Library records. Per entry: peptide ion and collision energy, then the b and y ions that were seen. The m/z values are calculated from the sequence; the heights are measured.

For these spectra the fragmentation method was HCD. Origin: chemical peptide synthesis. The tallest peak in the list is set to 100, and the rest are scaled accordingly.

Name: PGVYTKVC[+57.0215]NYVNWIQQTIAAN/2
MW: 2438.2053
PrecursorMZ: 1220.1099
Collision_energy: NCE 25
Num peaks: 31
133.061 20 y1
155.081 9 b2
204.098 29 y2
254.150 29 b3
275.135 27 y3
417.213 88 b4
489.267 37 y5
518.261 29 b5
617.325 25 y6
646.356 48 b6
791.380 39 b13^2+
858.468 16 y8
905.455 53 b8
911.951 24 b15^2+
975.980 29 b16^2+
1012.007 44 y17^2+
1019.498 37 b9
1026.504 69 b17^2+
1044.547 17 y9
1083.046 31 b18^2+
1093.539 18 y18^2+
1118.565 44 b19^2+
1154.083 35 b20^2+
1158.590 20 y10
1182.561 47 b10
1281.630 100 b11
1395.673 38 b12
1581.752 41 b13
1694.796 98 y14
1694.836 98 b14
1822.895 27 b15

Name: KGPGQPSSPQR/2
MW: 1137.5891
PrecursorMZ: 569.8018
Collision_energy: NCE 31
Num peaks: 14
175.119 13 y1
186.124 2 b2
400.230 5 y3
468.257 6 b5
477.244 37 y9^2+
505.754 18 y10^2+
574.294 3 y5
671.347 100 y6
739.373 5 b8
799.406 4 y7
856.427 12 y8
953.480 17 y9
964.485 5 b10
1010.501 42 y10

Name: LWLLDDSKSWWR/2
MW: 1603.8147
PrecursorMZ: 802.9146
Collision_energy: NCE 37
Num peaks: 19
175.119 18 y1
300.171 100 b2
361.198 8 y2
413.255 11 b3
425.222 2 y6^2+
482.735 3 y7^2+
540.249 7 y8^2+
547.278 9 y3
596.791 8 y9^2+
634.310 20 y4
653.333 6 y10^2+
746.373 1 y11^2+
762.405 8 y5
849.437 45 y6
964.464 34 y7
1079.490 47 y8
1192.575 49 y9
1305.659 43 y10
1491.738 2 y11

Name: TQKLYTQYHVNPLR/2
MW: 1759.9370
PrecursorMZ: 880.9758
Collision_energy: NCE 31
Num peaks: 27
175.119 18 y1
230.114 72 b2
288.203 2 y2
358.208 24 b3
385.256 37 y3
471.293 67 b4
499.299 42 y4
564.301 3 y9^2+
598.367 22 y5
634.356 23 b5
645.833 7 y10^2+
702.375 8 y11^2+
735.426 47 y6
766.423 53 y12^2+
830.452 3 y13^2+
863.462 9 b7
898.489 40 y7
1026.526 39 b8
1026.548 39 y8
1127.596 78 y9
1163.584 8 b9
1262.653 10 b10
1290.659 100 y10
1376.696 9 b11
1403.743 53 y11
1531.838 19 y12
1586.833 2 b13

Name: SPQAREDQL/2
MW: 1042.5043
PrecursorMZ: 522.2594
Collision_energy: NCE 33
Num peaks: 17
132.102 20 y1
185.092 39 b2
260.160 5 y2
313.151 10 b3
335.169 2 b6^2+
384.188 5 b4
392.683 22 b7^2+
456.712 13 b8^2+
478.743 75 y8^2+
540.289 9 b5
660.331 17 y5
669.331 7 b6
731.368 81 y6
784.358 53 b7
859.427 100 y7
912.417 32 b8
956.480 10 y8

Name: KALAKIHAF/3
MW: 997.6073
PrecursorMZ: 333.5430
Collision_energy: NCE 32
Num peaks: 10
166.086 100 y1
200.139 17 b2
237.123 23 y2
313.223 10 b3
374.182 44 y3
384.261 13 b4
400.245 8 y7^2+
487.266 12 y4
615.361 8 y5
686.398 20 y6

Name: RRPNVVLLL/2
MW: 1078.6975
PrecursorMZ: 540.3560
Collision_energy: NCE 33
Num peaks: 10
132.102 17 y1
245.186 20 y2
312.190 7 b5^2+
361.725 59 b6^2+
418.267 100 b7^2+
474.809 72 b8^2+
623.374 7 b5
722.442 10 b6
835.526 17 b7
948.610 5 b8

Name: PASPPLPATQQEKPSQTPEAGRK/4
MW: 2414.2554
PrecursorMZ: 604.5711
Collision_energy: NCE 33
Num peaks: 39
147.113 6 y1
169.097 44 b2
216.140 2 y4^2+
256.129 30 b3
329.188 61 y6^2+
353.182 14 b4
360.235 6 y3
379.711 8 y7^2+
431.272 21 y4
450.235 16 b5
535.783 12 y10^2+
560.315 16 y5
562.292 4 y15^3+
563.319 100 b6
599.831 10 y11^2+
618.322 47 y17^3+
656.017 3 y18^3+
657.368 97 y6
660.372 3 b7
664.352 12 y12^2+
688.367 6 y19^3+
720.718 54 y20^3+
728.381 19 y13^2+
731.409 11 b8
758.416 16 y7
792.410 12 y14^2+
829.431 2 b16^2+
832.456 4 b9
842.934 25 y15^2+
878.453 14 y16^2+
879.955 2 b17^2+
886.474 3 y8
926.979 51 y17^2+
928.481 11 b18^2+
973.506 3 y9
983.521 5 y18^2+
1032.048 12 y19^2+
1070.559 24 y10
1198.654 3 y11

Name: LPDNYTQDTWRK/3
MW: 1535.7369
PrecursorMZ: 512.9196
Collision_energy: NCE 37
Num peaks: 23
147.113 4 y1
211.144 9 b2
295.674 27 y4^2+
303.214 18 y2
326.171 4 b3
353.188 2 y5^2+
417.217 4 y6^2+
440.214 8 b4
467.741 8 y7^2+
489.293 43 y3
549.272 19 y8^2+
590.341 77 y4
603.277 12 b5
606.294 20 y9^2+
663.807 35 y10^2+
704.325 10 b6
705.368 100 y5
712.334 21 y11^2+
833.426 62 y6
934.474 74 y7
1097.537 20 y8
1211.580 15 y9
1326.607 14 y10

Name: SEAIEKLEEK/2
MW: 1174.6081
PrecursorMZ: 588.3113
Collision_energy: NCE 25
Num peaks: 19
147.113 14 y1
217.082 52 b2
276.155 38 y2
288.119 55 b3
401.203 11 b4
405.198 8 y3
444.755 8 y7^2+
480.274 100 y8^2+
518.282 11 y4
530.246 8 b5
544.795 11 y9^2+
646.377 21 y5
658.341 3 b6
771.425 7 b7
775.420 54 y6
888.504 30 y7
900.467 35 b8
959.541 51 y8
1029.510 14 b9

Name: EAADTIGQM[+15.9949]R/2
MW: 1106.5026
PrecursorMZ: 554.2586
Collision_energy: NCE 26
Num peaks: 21
175.119 3 y1
201.087 14 b2
272.124 5 b3
310.663 2 y5^2+
322.154 5 y2
361.187 4 y6^2+
387.151 5 b4
418.700 3 y7^2+
450.213 8 y3
454.219 6 y8^2+
488.199 6 b5
489.737 2 y9^2+
507.234 100 y4
601.283 3 b6
620.318 32 y5
721.366 22 y6
786.363 1 b8
836.393 19 y7
907.430 17 y8
933.398 1 b9
978.467 1 y9

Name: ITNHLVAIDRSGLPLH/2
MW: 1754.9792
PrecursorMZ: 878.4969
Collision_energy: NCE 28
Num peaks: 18
156.077 100 y1
366.214 63 y3
466.241 28 b4
579.325 44 b5
678.393 27 b6
695.894 22 b13^2+
714.410 25 y13^2+
771.431 20 y14^2+
779.452 20 y7
800.962 39 b15^2+
821.955 21 y15^2+
894.479 14 y8
1007.563 18 y9
1078.600 58 y10
1177.669 65 y11
1290.753 35 y12
1390.780 50 b13
1600.917 26 b15

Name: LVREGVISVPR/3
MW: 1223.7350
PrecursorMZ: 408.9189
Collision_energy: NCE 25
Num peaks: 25
136.589 1 y2^2+
175.119 3 y1
186.124 1 y3^2+
213.160 2 b2
229.640 1 y4^2+
249.655 1 b4^2+
272.172 23 y2
278.166 1 b5^2+
286.182 7 y5^2+
327.700 2 b6^2+
369.261 2 b3
371.240 13 y3
384.242 1 b7^2+
427.758 4 b8^2+
458.272 100 y4
498.303 1 b4
506.799 10 y9^2+
555.325 13 b5
556.333 14 y10^2+
571.356 25 y5
654.393 75 b6
670.425 1 y6
767.477 6 b7
854.509 3 b8
953.578 1 b9